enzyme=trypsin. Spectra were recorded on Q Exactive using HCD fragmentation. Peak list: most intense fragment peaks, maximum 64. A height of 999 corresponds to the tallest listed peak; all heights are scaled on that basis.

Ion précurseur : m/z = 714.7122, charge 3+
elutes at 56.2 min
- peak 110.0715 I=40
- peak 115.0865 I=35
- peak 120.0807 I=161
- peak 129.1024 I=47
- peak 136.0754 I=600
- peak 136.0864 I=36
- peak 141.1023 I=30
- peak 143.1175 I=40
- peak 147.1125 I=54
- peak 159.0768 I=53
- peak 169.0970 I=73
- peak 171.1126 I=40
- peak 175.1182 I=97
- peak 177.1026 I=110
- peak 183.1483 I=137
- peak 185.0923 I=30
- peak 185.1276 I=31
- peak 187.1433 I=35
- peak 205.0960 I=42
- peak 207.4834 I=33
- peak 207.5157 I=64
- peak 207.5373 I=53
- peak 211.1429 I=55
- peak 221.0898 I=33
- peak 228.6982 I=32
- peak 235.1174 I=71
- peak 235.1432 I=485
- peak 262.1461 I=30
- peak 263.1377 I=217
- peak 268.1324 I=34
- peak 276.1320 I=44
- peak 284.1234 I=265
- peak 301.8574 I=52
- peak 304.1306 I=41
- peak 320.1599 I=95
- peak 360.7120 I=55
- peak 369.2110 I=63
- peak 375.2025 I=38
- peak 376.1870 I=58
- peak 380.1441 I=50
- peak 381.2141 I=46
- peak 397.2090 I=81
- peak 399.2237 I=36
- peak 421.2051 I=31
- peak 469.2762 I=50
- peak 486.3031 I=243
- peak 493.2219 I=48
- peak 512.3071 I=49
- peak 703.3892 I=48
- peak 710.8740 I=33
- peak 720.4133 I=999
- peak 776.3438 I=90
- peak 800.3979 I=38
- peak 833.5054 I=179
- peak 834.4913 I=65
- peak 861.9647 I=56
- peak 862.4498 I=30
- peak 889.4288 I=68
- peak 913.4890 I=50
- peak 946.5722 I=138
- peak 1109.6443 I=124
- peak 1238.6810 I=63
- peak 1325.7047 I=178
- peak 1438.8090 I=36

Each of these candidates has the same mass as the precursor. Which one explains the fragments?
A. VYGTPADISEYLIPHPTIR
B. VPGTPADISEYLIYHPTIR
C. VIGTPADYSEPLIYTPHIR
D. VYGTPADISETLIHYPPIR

Option A, VYGTPADISEYLIPHPTIR.

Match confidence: confident
Assignments: 110.07 is immonium H, 136.08 is immonium Y, 141.10 is PA-CO internal, 159.08 is GT internal, 169.10 is PA internal, 175.12 is y1, 183.15 is IP-CO internal, 211.14 is IP internal, 221.09 is YG internal, 235.12 is PH internal, 235.14 is a2, 263.14 is b2, 284.12 is PAD internal, 320.16 is b3, 360.71 is y6++, 380.14 is SEY internal, 397.21 is PADI internal, 421.21 is b4, 469.28 is y4-NH3, 486.30 is y4, 703.39 is y6-NH3, 720.41 is y6, 833.51 is y7, 946.57 is y8, 1109.64 is y9, 1238.68 is y10, 1325.70 is y11, 1438.81 is y12